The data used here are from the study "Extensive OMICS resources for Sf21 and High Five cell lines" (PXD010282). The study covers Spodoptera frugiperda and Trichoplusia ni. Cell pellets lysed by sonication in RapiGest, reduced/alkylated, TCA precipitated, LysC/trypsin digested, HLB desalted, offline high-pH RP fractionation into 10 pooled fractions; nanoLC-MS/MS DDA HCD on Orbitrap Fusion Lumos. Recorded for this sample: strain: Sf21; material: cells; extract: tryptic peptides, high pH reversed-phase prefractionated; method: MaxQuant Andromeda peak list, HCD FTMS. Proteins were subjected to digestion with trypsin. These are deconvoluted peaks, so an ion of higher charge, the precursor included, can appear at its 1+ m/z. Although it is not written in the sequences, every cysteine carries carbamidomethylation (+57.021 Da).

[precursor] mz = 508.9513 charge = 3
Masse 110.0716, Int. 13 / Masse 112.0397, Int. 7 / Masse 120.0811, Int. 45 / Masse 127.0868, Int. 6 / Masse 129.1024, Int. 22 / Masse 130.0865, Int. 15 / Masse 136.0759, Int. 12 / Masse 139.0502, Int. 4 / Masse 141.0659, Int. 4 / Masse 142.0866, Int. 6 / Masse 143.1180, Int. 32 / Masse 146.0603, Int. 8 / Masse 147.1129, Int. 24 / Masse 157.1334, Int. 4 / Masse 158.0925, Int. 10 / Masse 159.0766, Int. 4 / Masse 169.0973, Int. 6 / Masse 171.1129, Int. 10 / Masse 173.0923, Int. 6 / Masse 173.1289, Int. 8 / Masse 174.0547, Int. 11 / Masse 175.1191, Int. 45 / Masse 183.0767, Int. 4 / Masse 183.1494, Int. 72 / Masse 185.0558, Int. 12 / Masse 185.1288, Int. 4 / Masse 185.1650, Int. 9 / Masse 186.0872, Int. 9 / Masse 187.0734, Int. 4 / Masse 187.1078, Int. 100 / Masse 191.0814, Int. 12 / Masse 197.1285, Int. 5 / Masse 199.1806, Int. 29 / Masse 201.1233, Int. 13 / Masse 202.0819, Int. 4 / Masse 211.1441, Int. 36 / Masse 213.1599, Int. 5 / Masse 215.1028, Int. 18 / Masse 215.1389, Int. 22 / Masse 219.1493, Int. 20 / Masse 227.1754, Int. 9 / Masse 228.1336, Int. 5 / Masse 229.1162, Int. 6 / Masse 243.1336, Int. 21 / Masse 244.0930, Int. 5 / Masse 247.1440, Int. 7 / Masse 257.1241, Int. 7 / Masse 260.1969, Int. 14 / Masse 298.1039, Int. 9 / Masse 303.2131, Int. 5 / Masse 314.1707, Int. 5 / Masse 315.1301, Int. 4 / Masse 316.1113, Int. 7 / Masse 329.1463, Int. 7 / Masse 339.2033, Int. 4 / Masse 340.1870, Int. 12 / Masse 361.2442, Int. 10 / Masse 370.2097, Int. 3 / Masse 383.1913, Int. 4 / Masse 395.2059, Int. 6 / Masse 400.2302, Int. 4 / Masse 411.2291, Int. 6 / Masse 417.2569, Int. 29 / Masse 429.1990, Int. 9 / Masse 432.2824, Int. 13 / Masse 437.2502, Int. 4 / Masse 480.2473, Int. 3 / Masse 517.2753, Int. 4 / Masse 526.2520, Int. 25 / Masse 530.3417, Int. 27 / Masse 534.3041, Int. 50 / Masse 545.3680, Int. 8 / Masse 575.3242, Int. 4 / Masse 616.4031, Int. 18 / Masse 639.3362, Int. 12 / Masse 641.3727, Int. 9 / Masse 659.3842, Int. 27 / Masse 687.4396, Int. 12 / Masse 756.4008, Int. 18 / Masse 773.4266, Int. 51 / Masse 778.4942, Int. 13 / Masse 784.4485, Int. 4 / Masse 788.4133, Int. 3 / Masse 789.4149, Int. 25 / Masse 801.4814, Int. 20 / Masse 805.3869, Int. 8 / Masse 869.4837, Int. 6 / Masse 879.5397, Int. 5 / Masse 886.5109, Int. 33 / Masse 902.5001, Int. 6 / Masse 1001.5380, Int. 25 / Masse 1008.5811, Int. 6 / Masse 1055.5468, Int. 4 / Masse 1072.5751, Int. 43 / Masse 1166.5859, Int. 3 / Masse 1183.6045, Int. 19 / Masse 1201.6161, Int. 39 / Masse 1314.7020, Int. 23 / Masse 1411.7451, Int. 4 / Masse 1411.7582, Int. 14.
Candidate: LPLEADINEINKR [0.99]
Chemical formula: C66H113N19O22; Share of listed intensity explained: 42%; Measured neutral mass: 1523.832 Da; Order taken from the database: none
Peaks accounted for:
- 175.1191: y1
- 303.2131: y2
- 417.2569: y3
- 530.3417: y4
- 659.3842: y5
- 773.4266: y6
- 886.5109: y7
- 1001.5380: y8
- 1072.5751: y9
- 1201.6161: y10
- 1314.7020: y11
- 1411.7582: y12
- 211.1441: b2
- 639.3362: b6
- 158.0925: y1-NH3
- 400.2302: y3-NH3
- 641.3727: y5-H2O
- 756.4008: y6-NH3
- 869.4837: y7-NH3
- 1055.5468: y9-NH3
- 1183.6045: y10-H2O
- 183.1494: a2
- 298.1039: int EAD-H2O
- 314.1707: int LEA
- 316.1113: int EAD
- 340.1870: int PLE
- 429.1990: int LEAD
- 526.2520: int PLEAD